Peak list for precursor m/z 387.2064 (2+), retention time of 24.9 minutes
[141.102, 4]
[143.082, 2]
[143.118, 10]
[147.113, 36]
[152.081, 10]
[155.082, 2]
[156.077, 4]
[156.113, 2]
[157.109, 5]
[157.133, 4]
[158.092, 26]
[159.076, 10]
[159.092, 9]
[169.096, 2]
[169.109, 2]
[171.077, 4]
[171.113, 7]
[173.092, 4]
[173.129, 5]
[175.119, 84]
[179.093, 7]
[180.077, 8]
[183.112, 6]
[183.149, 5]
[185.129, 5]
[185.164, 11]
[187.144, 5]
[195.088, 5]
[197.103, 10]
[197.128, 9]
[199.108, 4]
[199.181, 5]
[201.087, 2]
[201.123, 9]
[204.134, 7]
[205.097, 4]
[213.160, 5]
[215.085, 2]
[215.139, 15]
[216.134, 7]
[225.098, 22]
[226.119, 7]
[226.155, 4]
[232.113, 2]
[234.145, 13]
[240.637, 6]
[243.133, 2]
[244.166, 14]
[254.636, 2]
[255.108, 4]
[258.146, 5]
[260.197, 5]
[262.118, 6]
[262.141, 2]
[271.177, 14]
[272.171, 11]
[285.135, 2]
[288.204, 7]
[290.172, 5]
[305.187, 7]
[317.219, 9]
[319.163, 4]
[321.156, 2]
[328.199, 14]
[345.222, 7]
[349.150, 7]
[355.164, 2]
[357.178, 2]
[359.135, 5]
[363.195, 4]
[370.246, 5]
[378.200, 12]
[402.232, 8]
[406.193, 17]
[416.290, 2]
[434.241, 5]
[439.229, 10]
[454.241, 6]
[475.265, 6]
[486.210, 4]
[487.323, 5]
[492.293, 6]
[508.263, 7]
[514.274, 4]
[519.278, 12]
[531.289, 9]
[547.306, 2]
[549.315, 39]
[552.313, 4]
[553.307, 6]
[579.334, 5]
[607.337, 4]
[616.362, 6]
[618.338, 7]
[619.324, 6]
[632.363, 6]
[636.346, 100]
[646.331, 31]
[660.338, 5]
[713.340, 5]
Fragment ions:
y1 175.119
y2 288.204
y3 345.222
y4 492.293
y5 549.315
y6 636.346
b2 225.098
b5 486.210
y1-H2O 157.109
y1-NH3 158.092
y2-NH3 271.177
y3-NH3 328.199
y4-NH3 475.265
y6-H2O 618.338
y6-NH3 619.324
a2 197.103
precursor-H2O^2+ 378.200
internal GL-CO 143.118
internal GL 171.113
internal GF 205.097
internal GFG 262.118
internal SGFG 349.150
Sequences that fit:
- HSGFGLR	very high, 99%
Modifications: none
Calculated monoisotopic mass: 772.3980 Da
Error: +0.3 ppm
Backbone bonds with an ion: 6 of 6
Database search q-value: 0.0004
Protein match: Dimethylaniline monooxygenase [N-oxide-forming] (FMO1, A0A3Q2H2F7)
Protein positions: 417-423
Neutral mass: 772.398 Da

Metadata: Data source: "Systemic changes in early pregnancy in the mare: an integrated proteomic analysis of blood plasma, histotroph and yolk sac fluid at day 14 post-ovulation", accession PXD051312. The material is from Equus caballus. For digestion, trypsin was used. Note that fragmentation was by HCD.